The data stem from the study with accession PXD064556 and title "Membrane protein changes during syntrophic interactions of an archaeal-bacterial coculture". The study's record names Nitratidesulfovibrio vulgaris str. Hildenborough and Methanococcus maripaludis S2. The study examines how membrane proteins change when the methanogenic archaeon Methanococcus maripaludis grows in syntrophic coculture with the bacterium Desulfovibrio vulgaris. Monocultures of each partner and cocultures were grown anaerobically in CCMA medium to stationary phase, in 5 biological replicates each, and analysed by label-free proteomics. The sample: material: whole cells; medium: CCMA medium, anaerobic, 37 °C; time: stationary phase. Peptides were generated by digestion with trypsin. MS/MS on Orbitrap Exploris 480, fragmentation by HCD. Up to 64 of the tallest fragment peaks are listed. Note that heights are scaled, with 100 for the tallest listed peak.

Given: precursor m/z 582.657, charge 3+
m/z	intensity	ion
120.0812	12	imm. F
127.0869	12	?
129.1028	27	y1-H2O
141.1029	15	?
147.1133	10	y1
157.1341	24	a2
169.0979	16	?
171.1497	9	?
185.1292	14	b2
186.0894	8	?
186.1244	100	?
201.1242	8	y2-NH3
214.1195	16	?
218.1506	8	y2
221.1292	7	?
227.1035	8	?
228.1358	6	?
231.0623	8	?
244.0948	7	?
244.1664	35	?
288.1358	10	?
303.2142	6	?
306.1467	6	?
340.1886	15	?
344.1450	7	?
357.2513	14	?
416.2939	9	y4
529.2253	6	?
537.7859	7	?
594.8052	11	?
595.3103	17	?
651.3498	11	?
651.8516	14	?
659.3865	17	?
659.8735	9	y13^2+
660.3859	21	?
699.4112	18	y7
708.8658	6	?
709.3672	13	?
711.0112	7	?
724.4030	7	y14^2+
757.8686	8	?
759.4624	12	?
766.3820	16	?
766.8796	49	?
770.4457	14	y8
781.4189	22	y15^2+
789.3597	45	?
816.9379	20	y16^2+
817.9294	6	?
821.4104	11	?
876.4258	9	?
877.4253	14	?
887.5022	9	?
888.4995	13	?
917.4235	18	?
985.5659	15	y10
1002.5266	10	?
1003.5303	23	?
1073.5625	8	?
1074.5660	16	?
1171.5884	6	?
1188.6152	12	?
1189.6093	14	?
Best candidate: LANESFVSKAPADVVAK
Conf.: confident, 99%
Competing matches: none in contention
PTMs: none; Share of listed intensity explained: 23%; Protein match: Valine--tRNA ligase (valS, Q72E47); Organism: Nitratidesulfovibrio vulgaris
Probable co-eluting peptide: NVDDLNADEVNEIRK (3+), giving 214.1195: b2 | 303.2142: y2 | 659.3865: y5 | 887.5022: y7 | 1002.5266: y8 | 1073.5625: y9